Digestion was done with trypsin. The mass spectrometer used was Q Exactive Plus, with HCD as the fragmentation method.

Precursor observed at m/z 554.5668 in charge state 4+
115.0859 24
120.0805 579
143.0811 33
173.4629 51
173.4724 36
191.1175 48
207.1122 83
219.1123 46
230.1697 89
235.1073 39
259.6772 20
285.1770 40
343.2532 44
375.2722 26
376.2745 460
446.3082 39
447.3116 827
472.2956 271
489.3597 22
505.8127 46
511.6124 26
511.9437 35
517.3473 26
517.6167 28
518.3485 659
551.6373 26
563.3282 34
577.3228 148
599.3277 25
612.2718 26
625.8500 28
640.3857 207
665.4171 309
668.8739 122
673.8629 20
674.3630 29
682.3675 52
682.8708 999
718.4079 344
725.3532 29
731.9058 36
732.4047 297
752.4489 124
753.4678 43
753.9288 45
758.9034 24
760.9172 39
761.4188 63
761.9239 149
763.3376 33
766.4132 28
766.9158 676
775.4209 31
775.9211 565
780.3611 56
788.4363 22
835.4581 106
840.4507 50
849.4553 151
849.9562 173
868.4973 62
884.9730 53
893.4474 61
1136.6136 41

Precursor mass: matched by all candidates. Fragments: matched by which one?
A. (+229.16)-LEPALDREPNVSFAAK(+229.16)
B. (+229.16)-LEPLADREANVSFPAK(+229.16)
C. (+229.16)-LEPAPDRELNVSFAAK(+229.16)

Best fit: A
In terms of matched b and y ions, the counts are 19 for A, 10 for B and 16 for C.

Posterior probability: 99%
Peak identities: 115.0859 [internal AA-CO], 120.0805 [imm. F], 143.0811 [internal AA], 191.1175 [internal FA-CO], 207.1122 [internal SF-CO], 219.1123 [internal FA], 230.1697 [intact tag], 235.1073 [internal SF], 259.6772 [y3++], 343.2532 [b1], 376.2745 [y1], 447.3116 [y2], 472.2956 [b2], 518.3485 [y3], 577.3228 [b8++], 625.8500 [b9++], 640.3857 [b4], 665.4171 [y4], 673.8629 [b10-H2O++], 674.3630 [b10-NH3++], 682.8708 [b10++], 732.4047 [b11++], 752.4489 [y5], 753.4678 [b5], 766.9158 [b12-H2O++], 775.9211 [b12++], 788.4363 [y12++], 840.4507 [b13-H2O++], 849.4553 [b13++], 849.9562 [b13++ 13C], 868.4973 [b6], 884.9730 [b14++], 1136.6136 [b8-NH3]